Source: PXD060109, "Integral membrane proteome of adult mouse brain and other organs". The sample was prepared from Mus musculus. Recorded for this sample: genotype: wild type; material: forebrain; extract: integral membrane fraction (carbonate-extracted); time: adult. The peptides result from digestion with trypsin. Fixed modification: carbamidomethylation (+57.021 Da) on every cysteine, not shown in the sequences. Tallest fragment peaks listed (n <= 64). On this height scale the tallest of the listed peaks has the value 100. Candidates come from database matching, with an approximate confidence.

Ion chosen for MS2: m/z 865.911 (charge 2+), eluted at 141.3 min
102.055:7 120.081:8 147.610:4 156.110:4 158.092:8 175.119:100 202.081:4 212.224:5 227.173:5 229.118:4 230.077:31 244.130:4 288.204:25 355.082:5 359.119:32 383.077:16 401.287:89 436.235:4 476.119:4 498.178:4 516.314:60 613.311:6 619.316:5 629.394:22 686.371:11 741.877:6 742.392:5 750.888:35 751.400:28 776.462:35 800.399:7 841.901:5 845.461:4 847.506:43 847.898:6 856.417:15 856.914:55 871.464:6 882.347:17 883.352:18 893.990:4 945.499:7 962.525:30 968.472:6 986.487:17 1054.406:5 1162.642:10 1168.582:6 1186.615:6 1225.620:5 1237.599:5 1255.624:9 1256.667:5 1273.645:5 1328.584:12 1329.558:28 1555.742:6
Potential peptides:
1. NDEVSSLDAFLDLIR with an aluminium ion in place of three protons (+23.958 Da) (unlocalised): 90%
Source protein: Excitatory amino acid transporter 2 (Slc1a2, P43006)
Taxon: Mus musculus
Observed mass: 1729.807 Da
Assigned peaks: 175.119 y1 | 401.287 y3 | 516.314 y4 | 856.914 precursor-18^2 | 847.506 y7 | 776.462 y6 | 359.119 b3 | 230.077 b2 | 288.204 y2 | 629.394 y5 | 986.487 y8 | 1255.624 y11-18 | 120.081 immonium F | 158.092 y1-17 | 102.055 immonium E | 1168.582 y10-18 | 1186.615 y10 | 968.472 y8-18 | 1273.645 y11 | 227.173 int. LI | 229.118 int. EV | 202.081 a2